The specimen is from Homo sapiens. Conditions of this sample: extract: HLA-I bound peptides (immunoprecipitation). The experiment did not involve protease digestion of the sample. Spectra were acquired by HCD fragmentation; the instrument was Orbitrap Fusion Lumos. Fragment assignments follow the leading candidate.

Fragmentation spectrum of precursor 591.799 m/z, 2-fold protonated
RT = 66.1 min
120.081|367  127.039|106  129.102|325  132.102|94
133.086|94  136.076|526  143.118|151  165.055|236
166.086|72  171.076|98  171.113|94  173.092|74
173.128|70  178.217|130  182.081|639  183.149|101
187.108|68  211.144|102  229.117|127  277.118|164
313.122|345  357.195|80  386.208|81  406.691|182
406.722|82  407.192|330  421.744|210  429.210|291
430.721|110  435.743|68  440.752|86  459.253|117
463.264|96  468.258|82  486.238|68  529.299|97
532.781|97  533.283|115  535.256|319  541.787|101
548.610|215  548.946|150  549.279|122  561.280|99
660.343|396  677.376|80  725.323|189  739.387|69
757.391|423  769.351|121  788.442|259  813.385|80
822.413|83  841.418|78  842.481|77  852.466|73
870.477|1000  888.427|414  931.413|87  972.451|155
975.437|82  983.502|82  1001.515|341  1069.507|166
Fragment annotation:
y(1) 182.081
y(2) 313.122
y(7) 841.418
y(8) 972.451
y(9) 1069.507
y(9)^2 535.256
b(2) 211.144
b(7) 757.391
b(8) 870.477
b(8)^2 435.743
b(9) 1001.515
b(7)-18 739.387
b(8)-18 852.466
b(9)-18 983.502
a(2) 183.149
a(8) 842.481
internal PMK 357.195
internal PMKE 486.238
immonium Y 136.076
Putative IDs:
* LPMKETGLMY	99%
Elemental formula: C53H87N11O15S2 | Matched intensity: 41% | Backbone bonds with an ion: 6 of 9 | Protein match: DNA-dependent protein kinase catalytic subunit (PRKDC, P78527) | Species: Homo sapiens | Order taken from the database: K4-G7